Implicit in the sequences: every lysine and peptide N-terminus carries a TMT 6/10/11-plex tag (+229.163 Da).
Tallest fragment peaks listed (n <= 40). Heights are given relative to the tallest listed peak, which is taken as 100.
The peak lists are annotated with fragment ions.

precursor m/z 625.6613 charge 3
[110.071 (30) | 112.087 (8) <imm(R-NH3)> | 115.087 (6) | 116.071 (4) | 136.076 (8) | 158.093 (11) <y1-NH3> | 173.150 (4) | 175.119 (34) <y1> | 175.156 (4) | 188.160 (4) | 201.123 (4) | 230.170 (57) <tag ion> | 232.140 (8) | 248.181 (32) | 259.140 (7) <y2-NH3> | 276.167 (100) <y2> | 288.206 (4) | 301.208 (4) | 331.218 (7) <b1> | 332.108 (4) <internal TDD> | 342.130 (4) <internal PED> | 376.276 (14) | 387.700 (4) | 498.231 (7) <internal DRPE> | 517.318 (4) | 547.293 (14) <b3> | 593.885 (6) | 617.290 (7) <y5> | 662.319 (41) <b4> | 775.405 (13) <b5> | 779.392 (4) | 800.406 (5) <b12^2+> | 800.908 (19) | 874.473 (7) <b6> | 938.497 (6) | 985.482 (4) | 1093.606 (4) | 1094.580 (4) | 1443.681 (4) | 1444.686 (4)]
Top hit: TTDDIVLDRPEDTR [99%]
Mods: only the fixed ones; Calculated mass: 1873.9584 Da; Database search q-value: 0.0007; Observed mass: 1873.962 Da; Order not fixed by the main ion series: T2-D3, L7-R9, P10-D12

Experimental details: Organism(s): Homo sapiens. Recorded for this sample: strain: HUDEP2; material: cells; mixed conditions: wild type and HBB knockout. Proteins were cut into peptides with trypsin. Tandem mass spectra were obtained on LTQ Orbitrap by means of HCD fragmentation.